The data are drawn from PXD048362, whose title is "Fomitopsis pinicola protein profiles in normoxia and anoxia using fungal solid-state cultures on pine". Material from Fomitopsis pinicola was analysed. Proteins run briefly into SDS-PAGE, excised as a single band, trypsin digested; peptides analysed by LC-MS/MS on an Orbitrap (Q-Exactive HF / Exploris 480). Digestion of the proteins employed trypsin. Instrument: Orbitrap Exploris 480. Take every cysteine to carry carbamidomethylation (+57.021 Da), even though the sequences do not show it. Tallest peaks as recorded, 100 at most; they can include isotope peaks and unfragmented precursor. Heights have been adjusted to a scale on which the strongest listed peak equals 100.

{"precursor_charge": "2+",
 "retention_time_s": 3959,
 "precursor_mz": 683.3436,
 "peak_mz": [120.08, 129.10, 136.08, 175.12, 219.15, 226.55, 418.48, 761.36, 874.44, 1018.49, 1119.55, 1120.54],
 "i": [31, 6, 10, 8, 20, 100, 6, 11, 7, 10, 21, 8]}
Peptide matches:
  FVTGSIGDEWVR: highly likely, 90%
Chemical formula: C62H92N16O19 | Calculated mass: 1364.6725 Da | Bond coverage: 5 of 11 | Protein match: Serine-threonine kinase receptor-associated protein (FOMPIDRAFT_41601, S8EP15) | Position in protein: 249-260 | Order not shown by the fragments: F1-V2, G4-S5, G7-V11
Annotation: 120.08 = imm. F; 175.12 = y1; 219.15 = a2; 761.36 = y6; 874.44 = y7; 1018.49 = y9; 1119.55 = y10